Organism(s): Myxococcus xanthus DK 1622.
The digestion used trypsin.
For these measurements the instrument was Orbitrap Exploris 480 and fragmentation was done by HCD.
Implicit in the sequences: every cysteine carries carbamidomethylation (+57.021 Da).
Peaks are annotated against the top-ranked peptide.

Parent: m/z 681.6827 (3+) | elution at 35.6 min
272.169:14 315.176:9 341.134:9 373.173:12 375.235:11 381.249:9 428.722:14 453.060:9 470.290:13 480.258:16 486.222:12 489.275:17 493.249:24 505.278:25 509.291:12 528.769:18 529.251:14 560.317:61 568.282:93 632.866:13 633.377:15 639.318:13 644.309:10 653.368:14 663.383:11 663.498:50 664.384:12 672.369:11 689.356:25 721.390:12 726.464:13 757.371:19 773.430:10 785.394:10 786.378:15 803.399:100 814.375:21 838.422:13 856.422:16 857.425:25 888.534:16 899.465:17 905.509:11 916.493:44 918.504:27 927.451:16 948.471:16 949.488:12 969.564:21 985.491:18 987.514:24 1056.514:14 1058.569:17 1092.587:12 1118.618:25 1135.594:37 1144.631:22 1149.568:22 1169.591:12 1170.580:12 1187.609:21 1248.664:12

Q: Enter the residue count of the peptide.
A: 19 residues.

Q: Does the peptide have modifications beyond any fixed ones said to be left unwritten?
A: No.

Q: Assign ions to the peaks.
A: 375.235 = y3, 489.275 = y4, 560.317 = y5, 689.356 = y6, 803.399 = y7, 916.493 = y8, 987.514 = y9, 1058.569 = y10, 1187.609 = y11, 757.371 = b7, 985.491 = b9, 1056.514 = b10, 785.394 = y7-H2O, 786.378 = y7-NH3, 899.465 = y8-NH3, 1169.591 = y11-H2O, 1170.580 = y11-NH3, 838.422 = b8-H2O, 486.222 = int. QLDE

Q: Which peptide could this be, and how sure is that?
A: TVAQLDEVEAALNEANSLR [almost certain]

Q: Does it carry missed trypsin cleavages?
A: No.

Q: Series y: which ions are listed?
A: y3, y4, y5, y6, y7, y8, y9, y10 and y11.

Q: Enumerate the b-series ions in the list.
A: b7, b9 and b10.

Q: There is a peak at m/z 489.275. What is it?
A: The peak at m/z 489.275 comes from y4, that is, the last 4 residues (NSLR), charge 1+.